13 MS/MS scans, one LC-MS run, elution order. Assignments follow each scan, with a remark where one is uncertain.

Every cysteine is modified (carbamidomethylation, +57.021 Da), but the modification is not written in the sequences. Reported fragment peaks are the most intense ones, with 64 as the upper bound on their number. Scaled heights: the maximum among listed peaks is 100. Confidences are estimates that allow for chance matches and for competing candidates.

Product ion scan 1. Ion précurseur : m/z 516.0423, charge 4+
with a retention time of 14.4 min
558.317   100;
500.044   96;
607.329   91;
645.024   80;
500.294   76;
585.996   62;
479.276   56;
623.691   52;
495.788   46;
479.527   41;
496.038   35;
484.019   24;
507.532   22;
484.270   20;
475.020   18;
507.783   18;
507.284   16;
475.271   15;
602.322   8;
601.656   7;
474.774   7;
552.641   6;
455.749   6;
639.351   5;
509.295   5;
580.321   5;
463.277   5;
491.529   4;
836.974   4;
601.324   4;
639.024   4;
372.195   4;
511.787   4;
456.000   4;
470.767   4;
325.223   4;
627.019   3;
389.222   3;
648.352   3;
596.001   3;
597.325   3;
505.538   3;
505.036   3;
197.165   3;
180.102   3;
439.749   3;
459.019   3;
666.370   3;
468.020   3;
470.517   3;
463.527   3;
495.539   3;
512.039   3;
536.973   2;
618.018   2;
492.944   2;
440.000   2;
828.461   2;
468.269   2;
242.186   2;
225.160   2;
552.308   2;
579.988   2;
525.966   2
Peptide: KIM[+15.9949]PVQKQTRAGQRTRF, 0.75
Identified fragments: b2-NH3 (225.160) | b2 (242.186) | b3-CH4SO (325.223) | b3-NH3 (372.195) | b3 (389.222) | y15^4 (455.749) | y15^4 isotope (456.000) | b4-H2O (468.269) | y16^4 (484.019) | y16^4 isotope (484.270) | y12^3 (492.944) | precursor-CH4SO^4 (500.044) | precursor-CH4SO^4 isotope (500.294) | precursor-NH3^4 (511.787) | precursor-NH3^4 isotope (512.039) | y13^3 (525.966) | y14^3 (558.317) | y10-NH3^2 (602.322) | y15^3 (607.329) | y16^3 (645.024) | y11-NH3^2 (666.370) | y14-NH3^2 (828.461) | y14^2 (836.974)

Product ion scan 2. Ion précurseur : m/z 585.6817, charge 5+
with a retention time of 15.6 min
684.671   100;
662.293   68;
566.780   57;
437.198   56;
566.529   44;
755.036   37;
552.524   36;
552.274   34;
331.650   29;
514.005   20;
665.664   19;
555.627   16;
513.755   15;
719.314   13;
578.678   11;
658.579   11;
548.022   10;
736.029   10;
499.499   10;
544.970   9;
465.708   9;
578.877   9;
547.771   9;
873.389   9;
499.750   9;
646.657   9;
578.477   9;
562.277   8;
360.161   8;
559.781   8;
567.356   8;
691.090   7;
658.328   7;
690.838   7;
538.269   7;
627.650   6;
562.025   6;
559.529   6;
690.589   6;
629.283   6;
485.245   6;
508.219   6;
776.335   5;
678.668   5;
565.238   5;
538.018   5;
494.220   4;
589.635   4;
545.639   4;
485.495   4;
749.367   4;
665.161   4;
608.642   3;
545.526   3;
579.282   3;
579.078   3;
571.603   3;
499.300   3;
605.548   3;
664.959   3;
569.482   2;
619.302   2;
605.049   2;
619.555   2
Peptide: SRRADRGPPARGGGGGGGFGGGGGPGGPGGREM[+15.9949], 0.90
Identified fragments: y6^2 (331.650) | y7^2 (360.161) | y9^2 (437.198) | y10^2 (465.708) | y11^2 (494.220) | y4 (508.219) | y5 (565.238) | b19^3 (589.635) | b20^3 (608.642) | b21^3 (627.650) | b22^3 (646.657) | y6 (662.293) | b23^3 (665.664) | b24^3 (684.671) | y7 (719.314) | b26^3 (736.029) | b27^3 (755.036) | y8 (776.335) | y9 (873.389)

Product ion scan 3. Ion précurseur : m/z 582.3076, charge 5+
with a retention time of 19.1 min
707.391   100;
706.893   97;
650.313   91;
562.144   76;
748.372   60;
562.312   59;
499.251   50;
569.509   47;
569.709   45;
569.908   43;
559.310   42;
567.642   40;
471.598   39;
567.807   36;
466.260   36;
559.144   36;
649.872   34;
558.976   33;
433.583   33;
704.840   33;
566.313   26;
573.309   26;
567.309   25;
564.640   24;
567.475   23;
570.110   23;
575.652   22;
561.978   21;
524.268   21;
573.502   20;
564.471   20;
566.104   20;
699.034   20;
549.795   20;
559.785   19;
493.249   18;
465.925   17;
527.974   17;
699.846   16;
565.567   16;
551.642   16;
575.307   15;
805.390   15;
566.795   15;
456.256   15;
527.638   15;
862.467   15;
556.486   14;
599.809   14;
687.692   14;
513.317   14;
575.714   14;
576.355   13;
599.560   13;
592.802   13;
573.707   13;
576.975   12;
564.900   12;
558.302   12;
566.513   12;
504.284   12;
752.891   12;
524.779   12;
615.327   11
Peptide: LGKRPTVRGSVM[+15.9949]NPVDHPHGGGEGRAPI, 0.90
Identified fragments: b12^3 (433.583) | b13^3 (471.598) | y15^3 (499.251) | y5 (513.317) | y11^2 (524.268) | precursor-CH4SO^5 (569.509) | precursor-CH4SO^5 isotope (569.709) | precursor-CH4SO^5 2nd isotope (569.908) | precursor-CH4SO^5 3rd isotope (570.110) | b11^2 (576.355) | y12^2 (592.802) | b12^2 (649.872) | y13^2 (650.313) | b19^3 (699.034) | y14^2 (699.846) | b13^2 (706.893) | b13^2 isotope (707.391) | y15^2 (748.372) | y16^2 (805.390) | b16^2 (862.467)

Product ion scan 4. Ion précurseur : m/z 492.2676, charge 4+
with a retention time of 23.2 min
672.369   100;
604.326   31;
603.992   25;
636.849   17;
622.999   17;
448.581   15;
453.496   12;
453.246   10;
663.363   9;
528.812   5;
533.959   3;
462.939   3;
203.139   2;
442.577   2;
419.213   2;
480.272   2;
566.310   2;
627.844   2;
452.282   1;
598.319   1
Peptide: VGP[+15.9949]PHGIQVERDKLNKY, 0.15; VGPP[+15.9949]HGIQVERDKLNKY, 0.15; VGPPH[+15.9949]GIQVERDKLNKY, 0.05
Identified fragments, assuming the first: y15^4 (453.246) | y15^4 isotope (453.496) | y13^3 (533.959) | y14^3 (566.310) | y15^3 (603.992) | y15^3 isotope (604.326) | y16^3 (622.999)

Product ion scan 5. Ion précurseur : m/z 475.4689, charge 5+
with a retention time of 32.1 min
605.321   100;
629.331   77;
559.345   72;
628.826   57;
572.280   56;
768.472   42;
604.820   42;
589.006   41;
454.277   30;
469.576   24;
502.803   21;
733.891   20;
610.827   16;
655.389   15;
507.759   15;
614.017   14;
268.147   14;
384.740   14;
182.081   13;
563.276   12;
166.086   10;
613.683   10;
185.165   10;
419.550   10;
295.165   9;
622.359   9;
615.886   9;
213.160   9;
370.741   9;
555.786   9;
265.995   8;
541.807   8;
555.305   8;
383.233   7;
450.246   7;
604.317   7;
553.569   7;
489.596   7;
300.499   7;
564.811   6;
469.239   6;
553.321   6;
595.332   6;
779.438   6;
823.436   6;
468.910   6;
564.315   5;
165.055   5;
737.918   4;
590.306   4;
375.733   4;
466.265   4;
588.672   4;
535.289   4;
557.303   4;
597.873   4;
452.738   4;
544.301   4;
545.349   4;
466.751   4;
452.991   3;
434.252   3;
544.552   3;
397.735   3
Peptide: AKQRPNVIPIIEDARHPQKY, 0.90
Identified fragments: y1 (182.081) | y4^2 (268.147) | y7^3 (300.499) | b7^2 (397.735) | y10^3 (419.550) | y7^2 (450.246) | b8^2 (454.277) | y12^3 (489.596) | b9^2 (502.803) | y8^2 (507.759) | y4 (535.289) | b10^2 (559.345) | y9-H2O^2 (563.276) | y9^2 (572.280) | b16^3 (613.683) | b16^3 isotope (614.017) | b11^2 (615.886) | y10^2 (628.826) | y10^2 isotope (629.331) | y12^2 (733.891) | b13^2 (737.918)

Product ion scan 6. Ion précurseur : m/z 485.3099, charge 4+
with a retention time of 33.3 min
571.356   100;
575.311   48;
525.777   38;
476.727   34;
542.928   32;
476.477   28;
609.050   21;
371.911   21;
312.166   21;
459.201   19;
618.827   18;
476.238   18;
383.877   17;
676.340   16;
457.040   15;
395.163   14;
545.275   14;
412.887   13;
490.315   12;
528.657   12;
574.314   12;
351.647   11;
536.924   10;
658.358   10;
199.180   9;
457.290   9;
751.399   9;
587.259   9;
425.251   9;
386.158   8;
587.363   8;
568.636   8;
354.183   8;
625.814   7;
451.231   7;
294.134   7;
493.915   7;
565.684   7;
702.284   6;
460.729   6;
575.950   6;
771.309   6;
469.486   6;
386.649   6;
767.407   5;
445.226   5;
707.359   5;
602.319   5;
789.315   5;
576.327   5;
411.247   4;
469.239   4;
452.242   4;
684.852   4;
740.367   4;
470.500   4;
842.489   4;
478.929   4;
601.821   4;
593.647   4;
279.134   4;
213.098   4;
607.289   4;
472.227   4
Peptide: IIKDILEKRQTIKARL, 0.30; REAKKRVLLSGLITAIGI, 0.10
Identified fragments, assuming the first: a2 (199.180) | y9^3 (371.911) | y15^4 (457.040) | y15^4 isotope (457.290) | y12^3 (490.315) | y13^3 (528.657) | y14^3 (571.356) | y15^3 (609.050)

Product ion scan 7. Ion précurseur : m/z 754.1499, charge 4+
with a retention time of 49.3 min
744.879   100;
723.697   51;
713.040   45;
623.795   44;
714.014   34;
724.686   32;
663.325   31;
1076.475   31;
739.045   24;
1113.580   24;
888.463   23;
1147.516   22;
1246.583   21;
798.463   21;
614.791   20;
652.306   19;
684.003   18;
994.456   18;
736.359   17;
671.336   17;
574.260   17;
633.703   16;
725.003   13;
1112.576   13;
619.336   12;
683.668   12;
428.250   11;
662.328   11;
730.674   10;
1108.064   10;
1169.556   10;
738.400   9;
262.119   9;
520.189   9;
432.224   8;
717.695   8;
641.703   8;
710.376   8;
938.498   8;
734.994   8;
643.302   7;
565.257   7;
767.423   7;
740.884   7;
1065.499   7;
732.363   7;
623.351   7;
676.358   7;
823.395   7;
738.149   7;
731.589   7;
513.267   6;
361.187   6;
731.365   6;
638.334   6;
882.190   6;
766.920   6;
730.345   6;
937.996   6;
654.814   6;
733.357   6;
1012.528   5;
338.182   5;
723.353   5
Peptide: RKVWLDPNEVNEISM[+15.9949]ANSRQNVRKL as its M+1 isotope, 0.90
Identified fragments: b10^2 (619.336) | b11^2 (676.358) | y12^2 (710.376) | b12-NH3^2 (732.363) | y19^3 (739.045) | b12^2 (740.884) | y13^2 (766.920) | y13^2 isotope (767.423) | b6 (798.463) | y15^2 (888.463) | y16^2 (937.996) | y16^2 isotope (938.498) | y19^2 (1108.064)

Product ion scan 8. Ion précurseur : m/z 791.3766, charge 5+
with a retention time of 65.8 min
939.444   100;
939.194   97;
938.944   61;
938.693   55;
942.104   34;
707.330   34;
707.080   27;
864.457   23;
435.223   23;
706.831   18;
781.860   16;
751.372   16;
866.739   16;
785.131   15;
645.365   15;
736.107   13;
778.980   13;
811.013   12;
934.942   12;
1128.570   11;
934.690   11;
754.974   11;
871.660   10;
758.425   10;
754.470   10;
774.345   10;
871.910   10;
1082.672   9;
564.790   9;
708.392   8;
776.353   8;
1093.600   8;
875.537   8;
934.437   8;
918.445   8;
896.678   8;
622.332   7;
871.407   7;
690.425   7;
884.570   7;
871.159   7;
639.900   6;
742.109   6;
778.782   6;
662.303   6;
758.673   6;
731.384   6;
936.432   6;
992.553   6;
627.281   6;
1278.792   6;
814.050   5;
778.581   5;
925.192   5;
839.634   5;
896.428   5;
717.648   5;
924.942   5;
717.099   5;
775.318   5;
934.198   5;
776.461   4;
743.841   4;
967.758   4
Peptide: no reliable match

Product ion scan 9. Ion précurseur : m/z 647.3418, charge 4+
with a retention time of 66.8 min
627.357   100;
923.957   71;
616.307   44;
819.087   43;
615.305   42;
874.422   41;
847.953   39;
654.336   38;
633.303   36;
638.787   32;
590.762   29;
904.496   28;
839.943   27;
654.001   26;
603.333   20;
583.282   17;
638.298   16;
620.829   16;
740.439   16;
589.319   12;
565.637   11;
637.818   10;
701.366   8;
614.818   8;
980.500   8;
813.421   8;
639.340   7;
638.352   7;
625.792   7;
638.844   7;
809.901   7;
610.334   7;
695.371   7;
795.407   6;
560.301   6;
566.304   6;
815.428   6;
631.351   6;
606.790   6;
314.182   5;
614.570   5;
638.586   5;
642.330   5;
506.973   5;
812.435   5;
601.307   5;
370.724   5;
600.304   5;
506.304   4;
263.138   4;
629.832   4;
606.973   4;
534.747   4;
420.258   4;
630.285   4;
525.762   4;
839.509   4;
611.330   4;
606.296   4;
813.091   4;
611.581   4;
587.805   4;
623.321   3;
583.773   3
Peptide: AAQDQPHERLVFPEEVLPRGNAL, 0.90
Identified fragments: y6^2 (314.182) | y7^2 (370.724) | y8^2 (420.258) | b15^3 (583.282) | y11-NH3^2 (589.319) | y6-NH3 (610.334) | b16^3 (616.307) | b11^2 (623.321) | y6 (627.357) | b17^3 (654.001) | b17^3 isotope (654.336) | y7 (740.439) | b21^3 (795.407) | b14^2 (809.901) | y21^3 (815.428) | b22^3 (819.087) | y8 (839.509) | b15^2 (874.422) | b16^2 (923.957) | b17^2 (980.500)

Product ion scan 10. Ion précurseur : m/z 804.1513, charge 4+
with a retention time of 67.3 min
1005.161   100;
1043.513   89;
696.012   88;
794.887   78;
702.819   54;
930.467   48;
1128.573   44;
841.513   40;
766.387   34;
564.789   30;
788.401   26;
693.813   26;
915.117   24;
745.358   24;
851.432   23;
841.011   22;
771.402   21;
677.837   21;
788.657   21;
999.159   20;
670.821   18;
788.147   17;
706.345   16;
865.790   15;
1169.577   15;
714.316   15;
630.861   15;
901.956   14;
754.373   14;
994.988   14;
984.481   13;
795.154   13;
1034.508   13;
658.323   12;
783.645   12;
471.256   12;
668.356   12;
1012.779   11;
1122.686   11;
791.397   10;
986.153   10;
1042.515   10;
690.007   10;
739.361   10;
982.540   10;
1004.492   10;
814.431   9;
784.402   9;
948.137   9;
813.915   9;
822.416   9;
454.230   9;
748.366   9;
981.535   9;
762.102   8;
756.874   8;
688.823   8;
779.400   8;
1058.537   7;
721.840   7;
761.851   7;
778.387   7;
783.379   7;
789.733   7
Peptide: SIGNVKPLGDM[+15.9949]PEGTIVCNVEEKAGDRGALA, 0.90
Identified fragments: b5-NH3 (454.230) | b5 (471.256) | b11^2 (564.789) | b13^2 (677.837) | y20^3 (696.012) | b14^2 (706.345) | y14^2 (745.358) | b15^2 (756.874) | precursor-CH4SO^4 (788.147) | precursor-CH4SO^4 isotope (788.401) | precursor-CH4SO^4 2nd isotope (788.657) | y15^2 (794.887) | y16^2 (851.432) | y17^2 (901.956) | y26^3 (915.117) | y18^2 (930.467) | y27^3 (948.137) | b10 (981.535) | b10 isotope (982.540) | y28^3 (986.153) | y19^2 (994.988) | b29^3 (1004.492) | y29^3 (1005.161) | y20-H2O^2 (1034.508) | y20^2 (1043.513) | b11 (1128.573)

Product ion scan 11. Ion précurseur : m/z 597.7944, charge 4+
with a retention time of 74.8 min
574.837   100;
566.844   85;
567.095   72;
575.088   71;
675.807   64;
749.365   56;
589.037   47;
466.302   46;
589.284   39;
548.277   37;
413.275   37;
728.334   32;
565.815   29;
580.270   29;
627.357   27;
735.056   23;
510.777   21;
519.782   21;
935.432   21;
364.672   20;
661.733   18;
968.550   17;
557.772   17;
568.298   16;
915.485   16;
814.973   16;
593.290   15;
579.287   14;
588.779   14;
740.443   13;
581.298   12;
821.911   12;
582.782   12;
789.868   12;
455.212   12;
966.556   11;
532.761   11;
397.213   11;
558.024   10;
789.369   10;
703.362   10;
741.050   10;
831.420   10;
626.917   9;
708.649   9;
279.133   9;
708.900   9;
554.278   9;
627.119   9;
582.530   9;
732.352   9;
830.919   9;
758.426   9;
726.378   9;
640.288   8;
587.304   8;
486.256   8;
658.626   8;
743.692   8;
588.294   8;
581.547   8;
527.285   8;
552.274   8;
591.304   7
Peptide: AATGKGPLDNLADHLADPNHVN[+0.9840]F, 0.45; AATGKGPLDNLADHLADPN[+0.9840]HVNF, 0.40
Identified fragments, assuming the first: y6^2 (364.672) | b9-H2O^2 (397.213) | b11-H2O^2 (510.777) | b11^2 (519.782) | b17^3 (554.278) | y10^2 (582.782) | precursor-H2O^4 (593.290) | y11^2 (640.288) | y12^2 (675.807) | b21^3 (703.362) | y6 (728.334) | y13^2 (732.352) | y21^3 (749.365) | y14^2 (789.369) | y14^2 isotope (789.868) | b17-H2O^2 (821.911) | b17^2 (830.919) | b17^2 isotope (831.420)

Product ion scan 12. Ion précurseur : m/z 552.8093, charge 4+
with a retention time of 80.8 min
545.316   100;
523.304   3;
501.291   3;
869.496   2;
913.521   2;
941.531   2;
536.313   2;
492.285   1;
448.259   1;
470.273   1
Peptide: GGAGVGKTVLIM[+15.9949]ELINNVAKAH, 0.60
Identified fragments: none

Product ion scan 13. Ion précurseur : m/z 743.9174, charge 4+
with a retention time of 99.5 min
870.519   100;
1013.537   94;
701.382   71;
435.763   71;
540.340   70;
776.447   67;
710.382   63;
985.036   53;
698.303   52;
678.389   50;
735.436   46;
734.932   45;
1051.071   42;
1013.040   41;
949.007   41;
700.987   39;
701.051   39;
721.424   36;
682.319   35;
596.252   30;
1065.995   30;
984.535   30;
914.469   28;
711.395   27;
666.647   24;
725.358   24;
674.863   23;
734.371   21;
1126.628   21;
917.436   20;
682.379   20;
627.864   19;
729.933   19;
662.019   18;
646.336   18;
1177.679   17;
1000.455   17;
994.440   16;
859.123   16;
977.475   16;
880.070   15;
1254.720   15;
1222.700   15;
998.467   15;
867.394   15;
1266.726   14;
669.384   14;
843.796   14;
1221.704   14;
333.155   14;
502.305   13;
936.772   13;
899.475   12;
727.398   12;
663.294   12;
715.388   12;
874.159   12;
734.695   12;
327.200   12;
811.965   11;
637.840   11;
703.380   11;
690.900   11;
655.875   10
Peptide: VKPPAADAAATAAAAAAGPDLSLVPPLGAIRF as its M+2 isotope, 0.60
Identified fragments: y8^2 (435.763) | b16^2 (674.863) | y13-NH3^2 (690.900) | b17-H2O^2 (701.382) | b17^2 (710.382) | y15^2 (776.447) | y16^2 (811.965) | y8 (870.519) | b24^2 (1051.071)

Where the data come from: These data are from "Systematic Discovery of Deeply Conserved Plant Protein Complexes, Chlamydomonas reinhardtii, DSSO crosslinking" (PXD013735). Organism: Chlamydomonas reinhardtii. Native lysate fractionated on BioSep SEC-s-4000; fractions crosslinked with 0.5 mM DSSO for 1 h, ultrafiltered, reduced/alkylated, digested with trypsin or chymotrypsin, C18 desalted; Orbitrap Fusion Lumos, 135 min data-dependent MS2 (CID) and MS3 (HCD) crosslink method. Experimental condition: run type: fraction series; strain: UTEX 90; material: whole-cell native extract; treatment: DSSO crosslinking (0.5 mM, 1 hour); extract: size exclusion chromatography fraction of native extract; fraction: SEC fraction 6. Proteins were subjected to digestion with chymotrypsin. Fragmentation was carried out by CID, with Orbitrap Fusion Lumos as the instrument.